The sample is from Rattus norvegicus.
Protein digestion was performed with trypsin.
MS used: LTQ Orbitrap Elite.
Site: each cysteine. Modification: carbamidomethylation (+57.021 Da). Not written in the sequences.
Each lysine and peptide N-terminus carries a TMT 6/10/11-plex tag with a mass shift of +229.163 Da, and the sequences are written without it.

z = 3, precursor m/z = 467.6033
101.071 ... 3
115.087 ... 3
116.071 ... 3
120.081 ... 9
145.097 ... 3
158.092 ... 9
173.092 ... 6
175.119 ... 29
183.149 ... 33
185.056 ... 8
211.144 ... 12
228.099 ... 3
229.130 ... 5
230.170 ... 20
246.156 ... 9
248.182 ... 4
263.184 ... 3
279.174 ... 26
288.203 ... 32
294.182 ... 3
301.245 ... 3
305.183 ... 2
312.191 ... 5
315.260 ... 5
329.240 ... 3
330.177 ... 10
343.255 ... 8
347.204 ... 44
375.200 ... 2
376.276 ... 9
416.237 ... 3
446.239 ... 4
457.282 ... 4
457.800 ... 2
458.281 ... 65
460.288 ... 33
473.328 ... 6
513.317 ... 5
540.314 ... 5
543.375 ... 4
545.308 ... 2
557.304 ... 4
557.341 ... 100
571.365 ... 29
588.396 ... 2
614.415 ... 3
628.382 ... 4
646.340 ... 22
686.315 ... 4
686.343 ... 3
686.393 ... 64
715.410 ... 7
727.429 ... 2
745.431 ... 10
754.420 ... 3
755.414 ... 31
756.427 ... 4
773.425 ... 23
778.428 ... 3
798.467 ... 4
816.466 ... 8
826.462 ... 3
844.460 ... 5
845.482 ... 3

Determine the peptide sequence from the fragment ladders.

With a charge of 3+, the precursor at m/z 467.6033 amounts to 1399.788 Da as a neutral molecule.

y-ion series, C-terminus onward, starting at 19.018 (water plus a proton):
y1 175.119: +156.101 = R
y2 246.156: +71.037 = A
y3 347.204: +101.048 = T
y4 460.288: +113.084 = L/I
y5 557.341: +97.053 = P
y6 628.382: +71.041 = A
y7 715.410: +87.028 = S
Interval from the last y ion to the full peptide (MH+): 685.39 = a gap (residues unknown)

b ladder (N-terminus first), start = proton (1.007):
b1 343.255: +342.248 = L/I with the terminal +229.16
b2 458.281: +115.026 = D
b3 571.365: +113.084 = L/I
b4 686.393: +115.028 = D
b5 773.425: +87.032 = S
b6 844.460: +71.035 = A

The match is LDIDSAPITAR (calculated mass 1399.787 Da). These steps cannot tell L from I.

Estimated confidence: confident
Fragment matches: 145.097 TA-CO internal; 158.092 y1-NH3; 173.092 TA internal; 175.119 y1; 183.149 PI-CO internal; 211.144 PI internal; 229.130 y2-NH3; 230.170 whole tag; 246.156 y2; 279.174 y5++; 294.182 PIT-H2O internal; 312.191 PIT internal; 315.260 a1; 330.177 y3-NH3; 343.255 b1; 347.204 y3; 458.281 b2; 460.288 y4; 540.314 y5-NH3; 543.375 a3; 557.341 y5; 571.365 b3; 628.382 y6; 686.393 b4; 715.410 y7; 745.431 a5; 755.414 b5-H2O; 773.425 b5; 816.466 a6; 844.460 b6